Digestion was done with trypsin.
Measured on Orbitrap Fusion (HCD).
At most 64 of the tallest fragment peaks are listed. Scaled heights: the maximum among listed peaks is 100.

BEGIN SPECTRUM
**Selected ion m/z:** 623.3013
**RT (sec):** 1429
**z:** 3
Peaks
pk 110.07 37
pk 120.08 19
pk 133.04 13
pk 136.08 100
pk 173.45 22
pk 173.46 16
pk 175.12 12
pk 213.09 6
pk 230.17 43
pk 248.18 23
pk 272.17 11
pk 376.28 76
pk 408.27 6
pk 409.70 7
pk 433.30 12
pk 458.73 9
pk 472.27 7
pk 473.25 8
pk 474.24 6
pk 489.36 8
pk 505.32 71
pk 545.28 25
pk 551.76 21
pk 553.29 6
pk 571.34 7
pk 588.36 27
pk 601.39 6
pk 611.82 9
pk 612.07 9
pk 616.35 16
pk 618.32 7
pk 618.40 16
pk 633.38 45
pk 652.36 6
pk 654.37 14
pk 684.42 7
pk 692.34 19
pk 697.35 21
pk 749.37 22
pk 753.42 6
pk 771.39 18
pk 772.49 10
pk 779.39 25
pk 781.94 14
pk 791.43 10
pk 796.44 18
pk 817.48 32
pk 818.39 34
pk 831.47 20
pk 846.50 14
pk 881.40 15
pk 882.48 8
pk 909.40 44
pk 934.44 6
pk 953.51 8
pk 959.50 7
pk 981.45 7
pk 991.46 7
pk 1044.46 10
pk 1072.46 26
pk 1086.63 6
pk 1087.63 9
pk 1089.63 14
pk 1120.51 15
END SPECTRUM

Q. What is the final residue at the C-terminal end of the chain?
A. Lysine, written K.

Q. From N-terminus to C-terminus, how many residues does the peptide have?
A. Residues: 11.

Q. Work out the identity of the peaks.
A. y(1) at 376.28; y(2) at 505.32; y(3) at 633.38; y(4) at 796.44; y(5) at 959.50; b(2) at 474.24; b(3) at 545.28; b(4) at 692.34; b(5) at 749.37; b(6) at 909.40; b(7) at 1072.46; y(3)-NH3 at 616.35; y(6)-NH3²⁺ at 551.76; a(6) at 881.40; a(7) at 1044.46; imm F at 120.08; imm C(cam) at 133.04; imm Y at 136.08; tag ion at 230.17

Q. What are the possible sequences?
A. {"[TMT6plex]-DEAFGC[Carbamidomethyl]YYQEK[TMT6plex]": 0.99}

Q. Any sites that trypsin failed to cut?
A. None were missed.

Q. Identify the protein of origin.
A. Signal transducer and activator of transcription 2 (STAT2, P52630), residues 671 to 681.